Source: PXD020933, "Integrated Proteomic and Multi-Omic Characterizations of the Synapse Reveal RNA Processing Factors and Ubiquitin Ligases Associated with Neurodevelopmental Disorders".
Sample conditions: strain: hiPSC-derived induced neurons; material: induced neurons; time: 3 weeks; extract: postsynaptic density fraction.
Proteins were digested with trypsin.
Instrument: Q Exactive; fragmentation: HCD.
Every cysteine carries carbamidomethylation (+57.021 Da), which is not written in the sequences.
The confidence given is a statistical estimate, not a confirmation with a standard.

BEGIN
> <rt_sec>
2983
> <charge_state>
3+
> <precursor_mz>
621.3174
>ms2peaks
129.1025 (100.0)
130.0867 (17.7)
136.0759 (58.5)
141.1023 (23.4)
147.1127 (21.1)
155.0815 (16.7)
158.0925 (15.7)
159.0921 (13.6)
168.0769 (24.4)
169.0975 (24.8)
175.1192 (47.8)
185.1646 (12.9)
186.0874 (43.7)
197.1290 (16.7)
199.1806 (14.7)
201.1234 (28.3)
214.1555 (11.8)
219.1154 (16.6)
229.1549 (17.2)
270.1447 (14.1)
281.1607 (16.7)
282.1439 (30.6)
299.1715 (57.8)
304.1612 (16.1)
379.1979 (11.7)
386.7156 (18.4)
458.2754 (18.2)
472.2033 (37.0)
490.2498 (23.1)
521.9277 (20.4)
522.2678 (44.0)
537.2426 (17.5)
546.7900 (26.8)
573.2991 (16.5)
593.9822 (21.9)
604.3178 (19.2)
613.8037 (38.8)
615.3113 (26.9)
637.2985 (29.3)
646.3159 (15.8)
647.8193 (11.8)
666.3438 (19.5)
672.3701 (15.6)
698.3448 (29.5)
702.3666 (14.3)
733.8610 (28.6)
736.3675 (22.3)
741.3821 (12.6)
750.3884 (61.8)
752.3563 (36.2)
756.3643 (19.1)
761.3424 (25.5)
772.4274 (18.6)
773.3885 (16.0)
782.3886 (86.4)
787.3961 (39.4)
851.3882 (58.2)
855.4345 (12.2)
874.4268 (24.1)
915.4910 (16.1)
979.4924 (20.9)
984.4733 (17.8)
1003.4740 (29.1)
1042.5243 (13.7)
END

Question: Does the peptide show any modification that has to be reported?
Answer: Yes, it has oxidation on M16.

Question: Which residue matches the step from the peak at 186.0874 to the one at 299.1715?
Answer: Gap of 113.0841 observed, consistent with residue mass 113.0841 for leucine or isoleucine (L/I).

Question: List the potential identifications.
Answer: QGLPATSDIKDVDSLM(+15.99)R
Probability correct: 99%
Lower-ranked matches: nothing close

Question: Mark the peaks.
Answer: 141.1023 (PA-CO internal) | 158.0925 (a(2)) | 168.0769 (b(2)-H2O) | 169.0975 (PA internal) | 175.1192 (y(1)) | 186.0874 (b(2)) | 201.1234 (SL internal) | 270.1447 (PAT internal) | 281.1607 (b(3)-H2O) | 282.1439 (b(3)-NH3) | 299.1715 (b(3)) | 379.1979 (b(4)-NH3) | 458.2754 (y(4)-CH4SO) | 472.2033 (PATSD internal) | 490.2498 (y(8) 2+) | 521.9277 (y(14) 3+) | 522.2678 (y(4)) | 546.7900 (y(9) 2+) | 573.2991 (y(5)-CH4SO) | 604.3178 (b(12)-H2O 2+) | 615.3113 (p-H2O 3+) | 637.2985 (y(5)) | 647.8193 (y(11) 2+) | 666.3438 (y(12)-CH4SO 2+) | 672.3701 (y(6)-CH4SO) | 698.3448 (y(12) 2+) | 733.8610 (y(13) 2+) | 736.3675 (y(6)) | 750.3884 (y(14)-CH4SO 2+) | 752.3563 (b(8)-H2O) | 773.3885 (y(14)-H2O 2+) | 782.3886 (y(14) 2+) | 787.3961 (y(7)-CH4SO) | 851.3882 (y(7)) | 915.4910 (y(8)-CH4SO) | 979.4924 (y(8))